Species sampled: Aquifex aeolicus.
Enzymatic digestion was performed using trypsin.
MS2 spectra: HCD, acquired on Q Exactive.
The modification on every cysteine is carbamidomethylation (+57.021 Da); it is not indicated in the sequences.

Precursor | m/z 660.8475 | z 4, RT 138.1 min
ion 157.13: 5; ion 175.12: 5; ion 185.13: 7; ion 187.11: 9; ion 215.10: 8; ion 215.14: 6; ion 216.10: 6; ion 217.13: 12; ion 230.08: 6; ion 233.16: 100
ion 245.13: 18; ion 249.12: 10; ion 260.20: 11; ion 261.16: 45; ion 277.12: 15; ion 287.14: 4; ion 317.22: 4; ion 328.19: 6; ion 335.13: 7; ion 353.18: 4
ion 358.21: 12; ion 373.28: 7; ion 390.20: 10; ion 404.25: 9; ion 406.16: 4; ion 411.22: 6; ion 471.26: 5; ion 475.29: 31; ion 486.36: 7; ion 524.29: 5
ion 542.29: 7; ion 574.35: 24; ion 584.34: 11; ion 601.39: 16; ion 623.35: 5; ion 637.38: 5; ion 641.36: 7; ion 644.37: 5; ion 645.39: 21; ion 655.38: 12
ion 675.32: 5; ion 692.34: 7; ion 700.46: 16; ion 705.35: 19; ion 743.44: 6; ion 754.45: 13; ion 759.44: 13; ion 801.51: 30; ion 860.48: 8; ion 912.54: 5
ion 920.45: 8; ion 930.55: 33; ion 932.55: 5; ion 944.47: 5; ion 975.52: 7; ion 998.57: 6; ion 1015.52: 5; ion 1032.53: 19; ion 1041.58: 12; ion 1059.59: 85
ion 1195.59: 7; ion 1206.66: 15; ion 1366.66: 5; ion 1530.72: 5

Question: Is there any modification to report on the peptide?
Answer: No, none.

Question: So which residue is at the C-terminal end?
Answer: The residue is lysine (K).

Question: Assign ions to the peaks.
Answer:
260.20 y2
317.22 y3
404.25 y4
475.29 y5
574.35 y6
645.39 y7
759.44 y8
860.48 y9
975.52 y10
1032.53 y11
1195.59 y12
1366.66 y14
185.13 b2
584.34 b6
655.38 b7
754.45 b8
998.57 b10
675.32 y14-NH3++
157.13 a2
216.10 internal ASG
287.14 internal SQA
335.13 internal YGN
358.21 internal PFI
692.34 internal PFIYGN

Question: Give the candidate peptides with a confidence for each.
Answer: LALSQAAVPFIYGNYGDTNAVASGLK
Match confidence: 0.99

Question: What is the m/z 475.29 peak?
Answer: m/z 475.29 is identified as y5, representing the last 5 residues (ASGLK), charge 1+.

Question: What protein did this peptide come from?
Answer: Ferredoxin oxidoreductase beta subunit (forB2, O67230), residues 84 to 109.